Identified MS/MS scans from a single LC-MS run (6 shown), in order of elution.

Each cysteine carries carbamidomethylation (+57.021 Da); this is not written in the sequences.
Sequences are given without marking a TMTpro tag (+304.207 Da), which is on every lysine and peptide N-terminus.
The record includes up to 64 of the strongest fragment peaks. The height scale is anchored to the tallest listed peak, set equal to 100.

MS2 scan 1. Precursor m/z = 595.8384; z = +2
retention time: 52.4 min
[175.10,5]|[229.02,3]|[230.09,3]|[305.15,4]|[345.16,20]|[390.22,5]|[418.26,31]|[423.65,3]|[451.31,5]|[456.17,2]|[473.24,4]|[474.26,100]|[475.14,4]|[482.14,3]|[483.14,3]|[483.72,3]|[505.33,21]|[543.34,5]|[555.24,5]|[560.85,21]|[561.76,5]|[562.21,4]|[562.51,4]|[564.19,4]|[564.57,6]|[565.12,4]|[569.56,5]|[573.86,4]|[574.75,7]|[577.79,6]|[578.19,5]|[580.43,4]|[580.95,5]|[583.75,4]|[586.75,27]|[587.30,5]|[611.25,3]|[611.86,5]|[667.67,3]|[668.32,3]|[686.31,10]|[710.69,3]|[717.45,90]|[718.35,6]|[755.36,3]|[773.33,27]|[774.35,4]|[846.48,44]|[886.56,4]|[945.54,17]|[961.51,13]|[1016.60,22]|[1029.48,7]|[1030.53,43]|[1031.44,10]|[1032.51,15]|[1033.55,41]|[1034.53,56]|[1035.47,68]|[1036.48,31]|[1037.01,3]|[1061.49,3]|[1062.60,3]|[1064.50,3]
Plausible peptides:
* LSPDEVAR (firm, 99%)
Share of listed intensity explained: 50% | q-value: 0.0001 | Source protein: Pup--protein ligase (pafA, A0ABY3WNA6) | Position in protein: 24-31 | Order taken from the database: P3-D4
Annotated peaks: 175.10 y1 | 345.16 y3 | 390.22 a1 | 418.26 b1 | 456.17 y4-H2O | 474.26 y4 | 475.14 y4+i | 505.33 b2 | 586.75 precursor-H2O^2 | 668.32 y6-H2O | 686.31 y6 | 717.45 b4 | 718.35 b4+i | 755.36 y7-H2O | 773.33 y7 | 774.35 y7+i | 846.48 b5 | 945.54 b6 | 1016.60 b7

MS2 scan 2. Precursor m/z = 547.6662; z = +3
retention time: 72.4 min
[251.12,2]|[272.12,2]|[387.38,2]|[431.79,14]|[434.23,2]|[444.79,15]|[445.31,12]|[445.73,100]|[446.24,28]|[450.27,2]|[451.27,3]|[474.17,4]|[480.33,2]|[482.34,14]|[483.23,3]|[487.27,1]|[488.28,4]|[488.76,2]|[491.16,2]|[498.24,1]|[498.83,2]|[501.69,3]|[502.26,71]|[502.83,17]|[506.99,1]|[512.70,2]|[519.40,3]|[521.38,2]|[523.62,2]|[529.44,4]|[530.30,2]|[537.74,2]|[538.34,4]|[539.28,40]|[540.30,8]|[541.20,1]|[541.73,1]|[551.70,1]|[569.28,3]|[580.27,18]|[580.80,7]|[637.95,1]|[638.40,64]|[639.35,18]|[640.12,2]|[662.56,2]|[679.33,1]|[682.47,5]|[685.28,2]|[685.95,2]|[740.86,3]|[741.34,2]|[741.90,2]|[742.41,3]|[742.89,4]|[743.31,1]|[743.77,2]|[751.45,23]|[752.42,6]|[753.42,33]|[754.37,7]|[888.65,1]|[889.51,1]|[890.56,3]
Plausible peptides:
* TYLAHIVGPIPR (firm, 99%)
Share of listed intensity explained: 73% | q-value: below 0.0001 | Source protein: Pseudouridine synthase (KY5_1668c, A0A291Q5A6) | Position in protein: 277-288 | Order taken from the database: T1-Y2, P9-R12
Annotated peaks: 444.79 y8^2 | 445.73 b5^2 | 480.33 y9^2 | 482.34 y4 | 483.23 y4+i | 502.26 b6^2 | 521.38 y5-H2O | 539.28 y5 | 540.30 y5+i | 569.28 b2 | 580.27 b8^2 | 638.40 y6 | 639.35 y6+i | 682.47 b3 | 751.45 y7 | 752.42 y7+i | 753.42 b4 | 754.37 b4+i | 890.56 b5

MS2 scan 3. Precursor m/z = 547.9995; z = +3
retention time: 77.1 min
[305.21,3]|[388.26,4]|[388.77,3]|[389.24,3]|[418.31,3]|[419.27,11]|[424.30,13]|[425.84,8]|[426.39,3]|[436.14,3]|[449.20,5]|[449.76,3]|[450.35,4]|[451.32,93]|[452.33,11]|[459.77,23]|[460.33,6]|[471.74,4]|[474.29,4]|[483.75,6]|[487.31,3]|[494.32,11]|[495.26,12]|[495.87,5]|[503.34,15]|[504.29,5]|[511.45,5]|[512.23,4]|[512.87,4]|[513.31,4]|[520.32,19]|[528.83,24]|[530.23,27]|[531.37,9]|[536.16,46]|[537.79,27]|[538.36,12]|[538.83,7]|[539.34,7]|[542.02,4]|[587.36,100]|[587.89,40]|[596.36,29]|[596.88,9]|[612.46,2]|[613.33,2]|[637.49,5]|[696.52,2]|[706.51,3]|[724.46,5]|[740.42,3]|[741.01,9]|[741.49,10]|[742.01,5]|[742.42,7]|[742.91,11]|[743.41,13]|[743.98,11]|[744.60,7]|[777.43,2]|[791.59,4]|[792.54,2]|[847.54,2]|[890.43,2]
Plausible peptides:
* FPNLAASSVK (firm, 99%)
Share of listed intensity explained: 26% | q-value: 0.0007 | Source protein: Neprosin PEP catalytic domain-containing protein (KY5_7519, A0A291QLY1) | Position in protein: 143-152 | Order taken from the database: F1-A5, S8-V9
Annotated peaks: 424.30 a1 or b5^2 | 451.32 y1 | 459.77 b6^2 | 494.32 b7-H2O^2 | 503.34 b7^2 | 537.79 b8-H2O^2 | 637.49 y3 | 724.46 y4 | 847.54 b5

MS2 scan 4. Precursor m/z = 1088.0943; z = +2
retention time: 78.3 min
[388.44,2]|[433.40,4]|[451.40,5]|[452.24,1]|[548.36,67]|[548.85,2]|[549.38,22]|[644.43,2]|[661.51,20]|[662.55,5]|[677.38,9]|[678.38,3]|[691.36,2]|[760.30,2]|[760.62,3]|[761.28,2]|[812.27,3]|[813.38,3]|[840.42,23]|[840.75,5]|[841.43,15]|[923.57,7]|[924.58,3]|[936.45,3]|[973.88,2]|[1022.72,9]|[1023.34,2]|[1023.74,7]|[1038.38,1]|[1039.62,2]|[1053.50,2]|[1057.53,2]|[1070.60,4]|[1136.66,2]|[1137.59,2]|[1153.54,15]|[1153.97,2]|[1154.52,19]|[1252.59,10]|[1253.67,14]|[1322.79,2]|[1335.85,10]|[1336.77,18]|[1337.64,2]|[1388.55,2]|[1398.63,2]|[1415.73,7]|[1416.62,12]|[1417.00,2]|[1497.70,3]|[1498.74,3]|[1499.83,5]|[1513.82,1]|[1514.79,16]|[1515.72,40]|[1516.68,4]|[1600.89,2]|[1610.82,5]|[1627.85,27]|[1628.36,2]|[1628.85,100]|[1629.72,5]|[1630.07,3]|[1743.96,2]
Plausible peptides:
* QDEYPTDVYVLPK (firm, 99%)
Share of listed intensity explained: 43% | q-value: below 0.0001 | Source protein: Adenosylhomocysteinase (ahcY, A0A291Q9P7) | Position in protein: 428-440 | Order taken from the database: Q1-E3, P5-D7, L11-P12
Annotated peaks: 451.40 y1 | 452.24 y1+i | 548.36 b2 or y2 | 661.51 y3 | 662.55 y3+i | 677.38 b3 | 678.38 b3+i | 760.62 y4 | 840.42 b4 | 923.57 y5 | 924.58 y5+i | 1022.72 y6 | 1153.54 b7 | 1252.59 b8 | 1335.85 y9 | 1398.63 b9-NH3 | 1415.73 b9 | 1497.70 b10-NH3 | 1498.74 y10 | 1514.79 b10 | 1627.85 b11 or y11

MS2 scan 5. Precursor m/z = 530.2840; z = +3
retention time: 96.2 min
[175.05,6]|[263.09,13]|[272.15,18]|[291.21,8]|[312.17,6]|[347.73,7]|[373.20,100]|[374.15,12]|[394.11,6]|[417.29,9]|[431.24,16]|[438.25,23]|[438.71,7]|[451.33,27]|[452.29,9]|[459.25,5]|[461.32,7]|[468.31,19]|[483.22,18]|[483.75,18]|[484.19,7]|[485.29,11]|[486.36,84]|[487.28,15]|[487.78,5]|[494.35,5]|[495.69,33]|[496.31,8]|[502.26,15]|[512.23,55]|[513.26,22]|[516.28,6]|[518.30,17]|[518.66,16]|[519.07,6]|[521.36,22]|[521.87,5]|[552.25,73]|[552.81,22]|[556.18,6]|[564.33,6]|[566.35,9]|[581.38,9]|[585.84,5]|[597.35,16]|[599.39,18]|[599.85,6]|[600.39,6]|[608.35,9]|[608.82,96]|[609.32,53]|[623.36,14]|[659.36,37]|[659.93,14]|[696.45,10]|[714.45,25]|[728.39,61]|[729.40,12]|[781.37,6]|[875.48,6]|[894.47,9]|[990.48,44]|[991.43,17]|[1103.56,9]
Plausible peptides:
* YEMFDLLTPR (firm, 99%)
Share of listed intensity explained: 61% | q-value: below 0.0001 | Order taken from the database: none
Annotated peaks: 175.05 y1 | 272.15 y2 | 291.21 y5-H2O^2 | 373.20 y3 | 374.15 y3+i | 431.24 y7^2 | 438.25 b4^2 | 468.31 b1 | 486.36 y4 | 487.28 y4+i | 495.69 b5^2 | 552.25 b6^2 | 581.38 y5-H2O | 597.35 b2 | 599.39 y5 | 599.85 b7-H2O^2 | 608.82 b7^2 | 659.36 b8^2 | 696.45 y6-H2O | 714.45 y6 | 728.39 b3 | 729.40 b3+i | 875.48 b4 | 990.48 b5 | 991.43 b5+i | 1103.56 b6

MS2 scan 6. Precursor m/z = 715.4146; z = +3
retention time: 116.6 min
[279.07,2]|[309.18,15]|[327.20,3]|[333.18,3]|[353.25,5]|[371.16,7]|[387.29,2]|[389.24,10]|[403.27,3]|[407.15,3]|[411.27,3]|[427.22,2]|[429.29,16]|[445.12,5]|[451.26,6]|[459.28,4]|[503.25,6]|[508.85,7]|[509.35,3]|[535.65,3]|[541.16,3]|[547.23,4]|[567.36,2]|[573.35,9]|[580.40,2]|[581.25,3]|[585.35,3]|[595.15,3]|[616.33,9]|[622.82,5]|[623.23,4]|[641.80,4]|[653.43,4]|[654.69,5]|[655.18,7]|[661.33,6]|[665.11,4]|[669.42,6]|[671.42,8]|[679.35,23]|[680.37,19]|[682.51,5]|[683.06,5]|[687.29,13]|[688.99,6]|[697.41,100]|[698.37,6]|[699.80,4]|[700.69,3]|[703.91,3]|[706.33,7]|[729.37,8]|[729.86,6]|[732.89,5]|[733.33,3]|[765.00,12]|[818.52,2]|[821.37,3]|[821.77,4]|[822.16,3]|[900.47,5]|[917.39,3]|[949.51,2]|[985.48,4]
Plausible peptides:
* ITGLEVVEVNVAINDVR (good, 90%)
Share of listed intensity explained: 16% | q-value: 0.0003 | Source protein: Alkaline shock protein 23 (KY5_6522c, A0A291QIA6) | Position in protein: 141-157 | Order taken from the database: I1-E5, V6-E8, N10-V11, D15-R17
Annotated peaks: 371.16 y3-H2O | 389.24 y3 | 503.25 y4 | 573.35 b8^2 | 616.33 y5 | 687.29 y6 | 765.00 b12^2 | 818.52 b5 | 900.47 y8

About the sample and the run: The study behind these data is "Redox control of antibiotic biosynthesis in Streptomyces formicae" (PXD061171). The material is from Streptomyces formicae. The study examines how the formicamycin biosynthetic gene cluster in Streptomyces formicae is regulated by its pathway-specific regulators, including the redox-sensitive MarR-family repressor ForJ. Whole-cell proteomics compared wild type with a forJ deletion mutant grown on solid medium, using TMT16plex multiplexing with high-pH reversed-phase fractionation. The sample: material: whole-cell biomass; medium: SFM agar; time: 5 days growth. Peptides were produced with trypsin as the protease. Mass spectrometer Orbitrap Eclipse, fragmentation CID. Expect fragment mass errors of up to 0.5 m/z.